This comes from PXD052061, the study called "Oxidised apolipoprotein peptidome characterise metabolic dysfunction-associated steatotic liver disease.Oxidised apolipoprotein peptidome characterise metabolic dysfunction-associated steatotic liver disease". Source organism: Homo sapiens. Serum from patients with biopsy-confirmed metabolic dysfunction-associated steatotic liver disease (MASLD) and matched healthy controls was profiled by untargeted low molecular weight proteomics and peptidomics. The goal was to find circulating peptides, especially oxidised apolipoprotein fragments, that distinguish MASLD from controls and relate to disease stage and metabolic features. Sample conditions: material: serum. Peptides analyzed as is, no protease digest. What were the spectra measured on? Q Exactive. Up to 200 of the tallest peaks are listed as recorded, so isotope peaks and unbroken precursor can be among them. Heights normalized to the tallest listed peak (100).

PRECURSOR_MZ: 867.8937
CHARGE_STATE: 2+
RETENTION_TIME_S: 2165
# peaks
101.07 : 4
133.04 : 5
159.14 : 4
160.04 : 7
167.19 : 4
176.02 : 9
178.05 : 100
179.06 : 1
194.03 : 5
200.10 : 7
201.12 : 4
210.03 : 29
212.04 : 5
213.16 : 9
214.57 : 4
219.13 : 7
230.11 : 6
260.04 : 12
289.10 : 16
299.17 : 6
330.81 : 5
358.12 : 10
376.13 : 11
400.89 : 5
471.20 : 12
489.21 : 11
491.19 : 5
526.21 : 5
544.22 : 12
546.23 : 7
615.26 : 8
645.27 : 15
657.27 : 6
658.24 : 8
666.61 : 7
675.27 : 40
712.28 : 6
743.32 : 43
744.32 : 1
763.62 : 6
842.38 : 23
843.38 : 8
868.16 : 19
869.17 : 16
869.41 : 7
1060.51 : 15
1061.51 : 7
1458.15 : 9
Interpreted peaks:
* 219.13 = y(2)+ +LS
* 1060.51 = y(10)+
* 289.10 = b(2)+ +C[Carbamidomethyl]Q
* 376.13 = b(3)+ +S
* 489.21 = b(4)+ +L
* 546.23 = b(5)+ +G
* 675.27 = b(6)+ +E
* 201.12 = y(2)-H2O+
* 358.12 = b(3)-H2O+
* 471.20 = b(4)-H2O+
* 657.27 = b(6)-H2O+
* 658.24 = b(6)-NH3+
* 133.04 = a(1)+
* 544.22 = internal PGC[Carbamidomethyl]TQ
* 615.26 = internal PGC[Carbamidomethyl]TQA
* 101.07 = imm(Q)
Candidate peptides:
1) C[Carbamidomethyl]QSLGEPGC[Carbamidomethyl]TQAQVLS (90%)
Formula: C69H115N21O27S2
Mass error: +0.9 ppm
Matched intensity: 31%
Bond coverage: 6 of 15
Protein match: Talin-1 (TLN1, Q9Y490)
Residues: 1478-1493
Measured neutral mass: 1733.773 Da
Stretches of unproven order: C1-Q2, P7-V14, L15-S16